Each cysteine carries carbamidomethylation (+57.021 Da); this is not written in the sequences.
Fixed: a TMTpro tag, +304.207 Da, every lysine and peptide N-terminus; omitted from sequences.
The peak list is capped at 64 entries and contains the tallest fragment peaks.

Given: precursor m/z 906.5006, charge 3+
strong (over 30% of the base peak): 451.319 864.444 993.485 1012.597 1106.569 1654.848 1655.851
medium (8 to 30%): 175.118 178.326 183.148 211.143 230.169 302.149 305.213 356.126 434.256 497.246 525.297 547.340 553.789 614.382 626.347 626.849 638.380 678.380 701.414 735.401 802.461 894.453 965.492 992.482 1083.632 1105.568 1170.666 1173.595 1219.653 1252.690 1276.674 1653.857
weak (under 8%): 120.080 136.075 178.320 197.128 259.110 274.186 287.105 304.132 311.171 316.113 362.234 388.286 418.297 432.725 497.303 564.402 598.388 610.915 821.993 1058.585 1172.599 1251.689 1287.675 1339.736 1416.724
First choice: ELMGEEILGASLSAPLTSYK
Match confidence: almost certain, 99%
Chemical formula: C109[13C]14H203N23[15N]4O38S; Explained intensity: 53%; Bond coverage: 16 of 19; Organism: Homo sapiens; Precursor neutral mass: 2716.480 Da; Order taken from the database: A10-L12, P15-L16
Fragment matches: 451.319 [y1]; 614.382 [y2]; 701.414 [y3]; 802.461 [y4]; 1012.597 [y6]; 1083.632 [y7]; 1170.666 [y8]; 434.256 [b1]; 547.340 [b2]; 678.380 [b3]; 735.401 [b4]; 864.444 [b5]; 993.485 [b6]; 1106.569 [b7]; 1219.653 [b8]; 1276.674 [b9]; 1416.724 [b11-H2O]; 965.492 [a6]; 183.148 [internal PL-CO]; 211.143 [internal PL]; 316.113 [internal GEE]; 136.075 [imm. Y]; 305.213 [whole tag]

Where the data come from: Species sampled: Homo sapiens. The sample: strain: SK-N-BE(2)C; material: cells; medium: DMEM with 10% fetal bovine serum; mixed conditions: Regorafenib vs DMSO vehicle, DHODH shRNA knockdown vs LacZ control; fraction: fraction 7. The enzyme used for digestion was trypsin. Mass spectrometer: Orbitrap Fusion Lumos. Fragmentation method: HCD.